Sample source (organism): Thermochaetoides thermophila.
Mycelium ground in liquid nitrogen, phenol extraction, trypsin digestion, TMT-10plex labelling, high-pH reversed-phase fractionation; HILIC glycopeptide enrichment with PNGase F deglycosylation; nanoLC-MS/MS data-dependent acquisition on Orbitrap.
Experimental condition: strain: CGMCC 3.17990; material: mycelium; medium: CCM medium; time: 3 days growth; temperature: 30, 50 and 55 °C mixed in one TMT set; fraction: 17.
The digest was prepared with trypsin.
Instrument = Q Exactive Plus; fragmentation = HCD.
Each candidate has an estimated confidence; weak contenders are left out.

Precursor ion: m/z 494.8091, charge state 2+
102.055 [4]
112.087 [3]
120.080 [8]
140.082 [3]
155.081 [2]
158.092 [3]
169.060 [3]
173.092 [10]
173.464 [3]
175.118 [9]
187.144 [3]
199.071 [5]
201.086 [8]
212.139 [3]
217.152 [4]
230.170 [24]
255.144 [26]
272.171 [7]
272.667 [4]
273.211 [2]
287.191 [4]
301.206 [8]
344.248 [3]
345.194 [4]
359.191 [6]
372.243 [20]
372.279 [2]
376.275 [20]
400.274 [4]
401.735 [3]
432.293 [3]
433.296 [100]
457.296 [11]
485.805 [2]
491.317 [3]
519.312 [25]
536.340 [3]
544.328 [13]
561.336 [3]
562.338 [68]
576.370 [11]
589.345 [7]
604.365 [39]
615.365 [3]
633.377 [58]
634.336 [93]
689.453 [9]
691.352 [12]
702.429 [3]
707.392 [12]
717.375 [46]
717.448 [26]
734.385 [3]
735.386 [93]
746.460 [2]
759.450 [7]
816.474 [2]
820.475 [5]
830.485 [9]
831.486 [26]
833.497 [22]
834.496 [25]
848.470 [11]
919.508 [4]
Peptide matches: {"[+229.1629]-GIGFLPR": "probable", "[+229.1629]-GLGFLPR": "outside chance"}
I/L variants: identical fragment masses.
Mods: a TMT 6/10/11-plex tag on the N-terminus; Formula: C44[13C]4H78N11[15N]O10; Calculated monoisotopic mass: 987.6068 Da; Share of listed intensity explained: 20%; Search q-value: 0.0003
Peaks accounted for (top candidate):
102.055 [4] = none
112.087 [3] = imm. R-NH3
120.080 [8] = imm. F
140.082 [3] = none
155.081 [2] = none
158.092 [3] = y1-NH3
169.060 [3] = none
173.092 [10] = none
173.464 [3] = none
175.118 [9] = y1
187.144 [3] = none
199.071 [5] = none
201.086 [8] = none
212.139 [3] = none
217.152 [4] = none
230.170 [24] = intact tag
255.144 [26] = y2-NH3
272.171 [7] = y2
272.667 [4] = none
273.211 [2] = none
287.191 [4] = b1
301.206 [8] = none
344.248 [3] = none
345.194 [4] = none
359.191 [6] = none
372.243 [20] = none
372.279 [2] = a2
376.275 [20] = none
400.274 [4] = b2
401.735 [3] = none
432.293 [3] = none
433.296 [100] = none
457.296 [11] = b3
485.805 [2] = precursor-H2O²⁺
491.317 [3] = none
519.312 [25] = none
536.340 [3] = none
544.328 [13] = none
561.336 [3] = none
562.338 [68] = none
576.370 [11] = a4
589.345 [7] = y5
604.365 [39] = b4
615.365 [3] = none
633.377 [58] = none
634.336 [93] = none
689.453 [9] = a5
691.352 [12] = none
702.429 [3] = y6
707.392 [12] = none
717.375 [46] = none
717.448 [26] = b5
734.385 [3] = none
735.386 [93] = none
746.460 [2] = none
759.450 [7] = none
816.474 [2] = none
820.475 [5] = none
830.485 [9] = none
831.486 [26] = none
833.497 [22] = none
834.496 [25] = none
848.470 [11] = none
919.508 [4] = none
Another precursor seems to contribute: [+229.1629]-AAFDTLAEGK[+229.1629], 3+, precursor 494.28. Ions: b2 372.24, y1 376.28, y2 433.30, b3 519.31, y3 562.34, y4 633.38, b4 634.34, b5 735.39, y5 746.46, b6 848.47, b7 919.51